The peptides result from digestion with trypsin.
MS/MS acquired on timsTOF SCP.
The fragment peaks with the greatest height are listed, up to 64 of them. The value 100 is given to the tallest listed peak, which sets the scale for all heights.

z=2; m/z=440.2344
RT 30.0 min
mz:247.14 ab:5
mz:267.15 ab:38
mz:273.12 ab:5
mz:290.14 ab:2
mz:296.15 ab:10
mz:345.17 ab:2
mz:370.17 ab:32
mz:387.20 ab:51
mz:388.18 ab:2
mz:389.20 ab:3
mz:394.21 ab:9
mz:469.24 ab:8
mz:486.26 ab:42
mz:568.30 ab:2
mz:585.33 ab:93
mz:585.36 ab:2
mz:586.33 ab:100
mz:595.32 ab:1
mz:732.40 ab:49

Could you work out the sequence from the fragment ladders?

Given a precursor m/z of 440.2344 and a charge of 2+, the neutral mass equals 878.454 Da.

Stepping through the y ions from the C-terminus, beginning from water plus a proton (19.018):
y2 290.14: +271.12 = a gap that could be D + R
y3 387.20: +97.06 = P
y4 486.26: +99.06 = V
y5 585.33: +99.07 = V
y6 732.40: +147.07 = F
Subtracting the last y ion from MH+: 147.06 = F

These steps get as far as FFVVP[gap 271.12], leaving the gaps open.

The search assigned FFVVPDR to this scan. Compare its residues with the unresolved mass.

271.12 = DR (calculated 271.128)
The peptide's calculated mass is 878.465 Da.

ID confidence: 99%
Fragment assignments:
| m/z | ion |
|---|---|
| 247.14 | int(FV) |
| 267.15 | a2 |
| 273.12 | y2-NH3 |
| 290.14 | y2 |
| 370.17 | y3-NH3 |
| 387.20 | y3 |
| 394.21 | b3 |
| 469.24 | y4-NH3 |
| 486.26 | y4 |
| 568.30 | y5-NH3 |
| 585.33 | y5 |
| 732.40 | y6 |